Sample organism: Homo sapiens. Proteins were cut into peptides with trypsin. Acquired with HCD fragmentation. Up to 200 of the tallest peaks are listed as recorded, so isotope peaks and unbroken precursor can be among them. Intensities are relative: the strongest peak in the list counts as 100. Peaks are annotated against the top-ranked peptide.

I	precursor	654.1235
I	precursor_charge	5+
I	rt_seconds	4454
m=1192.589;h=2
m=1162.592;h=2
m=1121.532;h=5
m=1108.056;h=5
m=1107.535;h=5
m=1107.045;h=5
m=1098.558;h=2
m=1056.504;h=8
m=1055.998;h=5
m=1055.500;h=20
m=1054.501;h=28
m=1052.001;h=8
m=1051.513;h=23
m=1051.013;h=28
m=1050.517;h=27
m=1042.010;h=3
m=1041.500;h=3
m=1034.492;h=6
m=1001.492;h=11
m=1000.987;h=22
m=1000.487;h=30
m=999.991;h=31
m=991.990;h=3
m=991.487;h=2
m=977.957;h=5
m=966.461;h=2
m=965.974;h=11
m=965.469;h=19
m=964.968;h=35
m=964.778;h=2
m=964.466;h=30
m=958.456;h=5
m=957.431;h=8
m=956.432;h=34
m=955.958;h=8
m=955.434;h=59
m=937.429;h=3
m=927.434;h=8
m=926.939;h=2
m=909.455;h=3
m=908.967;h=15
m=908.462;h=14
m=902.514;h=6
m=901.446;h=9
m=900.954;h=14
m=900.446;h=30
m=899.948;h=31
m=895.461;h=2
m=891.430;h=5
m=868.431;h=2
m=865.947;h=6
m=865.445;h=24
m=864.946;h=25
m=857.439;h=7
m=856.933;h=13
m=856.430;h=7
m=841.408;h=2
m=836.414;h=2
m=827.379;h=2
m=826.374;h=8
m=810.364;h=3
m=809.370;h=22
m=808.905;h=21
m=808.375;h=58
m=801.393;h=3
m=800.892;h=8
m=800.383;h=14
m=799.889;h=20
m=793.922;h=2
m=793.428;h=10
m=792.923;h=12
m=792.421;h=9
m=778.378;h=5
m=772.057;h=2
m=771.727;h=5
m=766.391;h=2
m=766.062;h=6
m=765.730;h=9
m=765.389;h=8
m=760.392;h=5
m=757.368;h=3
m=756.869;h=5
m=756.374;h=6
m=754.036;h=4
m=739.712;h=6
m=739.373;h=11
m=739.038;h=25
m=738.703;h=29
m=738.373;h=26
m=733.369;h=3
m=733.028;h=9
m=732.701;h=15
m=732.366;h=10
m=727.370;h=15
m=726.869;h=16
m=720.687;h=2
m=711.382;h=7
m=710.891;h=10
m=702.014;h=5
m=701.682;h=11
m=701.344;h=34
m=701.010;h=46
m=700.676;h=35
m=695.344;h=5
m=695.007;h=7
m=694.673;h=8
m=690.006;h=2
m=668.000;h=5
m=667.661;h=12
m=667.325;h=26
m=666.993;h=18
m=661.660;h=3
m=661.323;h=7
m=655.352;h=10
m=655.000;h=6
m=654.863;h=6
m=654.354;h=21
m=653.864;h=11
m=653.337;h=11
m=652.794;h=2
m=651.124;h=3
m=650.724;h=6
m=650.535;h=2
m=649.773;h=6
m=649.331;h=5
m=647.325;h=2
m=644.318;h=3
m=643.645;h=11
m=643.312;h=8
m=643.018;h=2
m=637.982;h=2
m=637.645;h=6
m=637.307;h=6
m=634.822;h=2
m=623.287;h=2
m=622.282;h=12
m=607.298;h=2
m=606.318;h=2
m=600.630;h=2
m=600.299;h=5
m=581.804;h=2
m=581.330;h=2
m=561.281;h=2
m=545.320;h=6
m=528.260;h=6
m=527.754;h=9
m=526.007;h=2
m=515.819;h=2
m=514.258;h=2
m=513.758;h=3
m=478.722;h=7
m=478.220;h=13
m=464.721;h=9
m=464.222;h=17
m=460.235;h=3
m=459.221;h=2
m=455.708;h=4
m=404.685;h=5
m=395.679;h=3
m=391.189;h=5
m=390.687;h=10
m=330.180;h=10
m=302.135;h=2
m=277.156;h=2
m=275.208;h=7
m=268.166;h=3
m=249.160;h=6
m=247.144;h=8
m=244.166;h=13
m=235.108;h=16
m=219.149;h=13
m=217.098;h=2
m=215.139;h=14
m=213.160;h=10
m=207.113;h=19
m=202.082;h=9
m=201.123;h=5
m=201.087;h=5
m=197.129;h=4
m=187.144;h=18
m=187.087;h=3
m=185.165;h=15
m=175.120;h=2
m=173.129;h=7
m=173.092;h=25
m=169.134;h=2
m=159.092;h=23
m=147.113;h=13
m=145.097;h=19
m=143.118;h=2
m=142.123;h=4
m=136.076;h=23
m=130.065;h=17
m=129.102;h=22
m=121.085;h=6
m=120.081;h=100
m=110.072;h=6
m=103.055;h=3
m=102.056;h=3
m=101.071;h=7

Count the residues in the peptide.
It has 27 residues.

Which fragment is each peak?
E immonium (102.056); F immonium (120.081); F immonium isotope (121.085); y1-H2O (129.102); Y immonium (136.076); internal-TA-CO (145.097); y1 (147.113); W immonium (159.092); internal-TA (173.092); internal-SL-CO (173.129); internal-VL-CO (185.165); internal-LT-CO (187.144); internal-LT-H2O (197.129); internal-AE (201.087); internal-SL (201.123); b3 (202.082); internal-VL (213.160); internal-LT (215.139); internal-FV-CO (219.149); internal-FV (247.144); y2 (275.208); internal-TAE (302.135); b4 (330.180); b7-H2O++ (395.679); b7++ (404.685); b5 (459.221); y7++ (460.235); b8++ (478.220); b8++ isotope (478.722); b9++ (527.754); b9++ isotope (528.260); y9++ (581.804); y14+++ (600.299); y14+++ isotope (600.630); b6 (622.282); b6 isotope (623.287); b11++ (634.822); y15+++ (643.312); y15+++ isotope (643.645); p-NH3^5 (650.724); y16+++ (666.993); y16+++ isotope (667.325); y16+++ 2nd isotope (667.661); y16+++ 3rd isotope (668.000); y17+++ (700.676); y17+++ isotope (701.010); y17+++ 2nd isotope (701.344); y17+++ 3rd isotope (701.682); y18+++ (738.373); y18+++ isotope (738.703); y18+++ 2nd isotope (739.038); y18+++ 3rd isotope (739.373); y11++ (756.374); y11++ isotope (756.869); y11++ 2nd isotope (757.368); b14++ (778.378); y12++ (799.889); y12++ isotope (800.383); y12++ 2nd isotope (800.892); y12++ 3rd isotope (801.393); y13++ (856.430); y13++ isotope (856.933); y13++ 2nd isotope (857.439); y14-NH3++ (891.430); y14++ (899.948); y14++ isotope (900.446); y14++ 2nd isotope (900.954); a8 (927.434); b8-H2O (937.429); b8 (955.434); y15-NH3++ (955.958); b8 isotope (956.432); b8 2nd isotope (957.431); y15++ (964.466); y15++ isotope (964.968); y15++ 2nd isotope (965.469); y15++ 3rd isotope (965.974); y16-NH3++ (991.487); y16-NH3++ isotope (991.990); y16++ (999.991); y16++ isotope (1000.487); y16++ 2nd isotope (1000.987); y16++ 3rd isotope (1001.492); y8 (1034.492); y17-H2O++ (1041.500); y17-H2O++ isotope (1042.010); y17++ (1050.517); y17++ isotope (1051.013); y17++ 2nd isotope (1051.513); b9 (1054.501); b9 isotope (1055.500); b9 2nd isotope (1056.504); y18++ (1107.045); b19-H2O++ (1108.056); y9 (1162.592)

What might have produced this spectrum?
GGSKEYWFVLTAESLSWYKDEEEKEKK
Match confidence: confident

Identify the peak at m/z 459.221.
The peak at m/z 459.221 is b5: the first 5 residues (GGSKE), charge 1+.